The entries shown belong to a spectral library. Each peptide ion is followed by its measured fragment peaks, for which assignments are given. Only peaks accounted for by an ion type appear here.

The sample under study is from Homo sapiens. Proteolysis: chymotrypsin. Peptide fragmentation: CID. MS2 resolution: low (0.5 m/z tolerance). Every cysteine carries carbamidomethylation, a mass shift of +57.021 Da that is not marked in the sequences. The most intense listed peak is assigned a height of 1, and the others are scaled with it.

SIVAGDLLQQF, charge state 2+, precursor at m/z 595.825
276.12;0.052 <y2-H2O>
294.15;0.083 <y2>
300.24;0.099 <b3>
371.23;0.072 <b4>
405.23;0.065 <y3-NH3>
422.16;0.099 <y3>
428.35;0.061 <b5>
535.25;0.157 <y4>
536.22;0.067 <y4 iso1>
543.15;0.222 <b6>
586.86;1.000 <parent-H2O++>
638.30;0.052 <b7-H2O>
648.33;0.218 <y5>
649.42;0.054 <y5 iso1>
656.32;0.139 <b7>
763.46;0.071 <y6>
769.48;0.182 <b8>
770.51;0.074 <b8 iso1>
820.42;0.111 <y7>
891.41;0.266 <y8>
892.55;0.078 <y8 iso1>
897.52;0.223 <b9>
898.44;0.071 <b9 iso1>
1025.54;0.177 <b10>
1026.48;0.069 <b10 iso1>
Confidence: very high, 99%

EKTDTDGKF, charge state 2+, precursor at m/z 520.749
240.19;0.030 <b2-H2O>
351.21;0.034 <y3>
511.91;1.000 <parent-H2O++>
557.22;0.010 <b5-H2O>
567.29;0.026 <y5>
672.28;0.037 <b6-H2O>
690.26;0.030 <b6>
783.33;0.055 <y7>
857.48;0.023 <b8-H2O>
875.41;0.021 <b8>
876.42;0.011 <b8 iso1>
Confidence: very high, 99%

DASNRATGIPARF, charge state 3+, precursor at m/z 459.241
187.06;0.026 <b2>
245.72;0.339 <y4++>
358.67;0.037 <b7++>
387.22;0.033 <b8++>
393.32;0.046 <y3>
394.16;0.013 <y3 iso1>
434.93;0.374 <b9-H2O++>
443.94;1.000 <b9++>
453.27;0.058 <parent-H2O+++>
490.32;0.843 <y4>
491.32;0.171 <y4 iso1>
551.88;0.023 <y10++>
595.55;0.256 <y11++>
660.39;0.039 <y6>
661.41;0.010 <y6 iso1>
716.38;0.021 <b7>
773.34;0.071 <b8>
774.39;0.018 <b8 iso1>
868.39;0.025 <b9-H2O>
869.39;0.010 <b9-H2O iso1>
886.41;0.103 <b9>
887.41;0.038 <b9 iso1>
Confidence: very high, 99%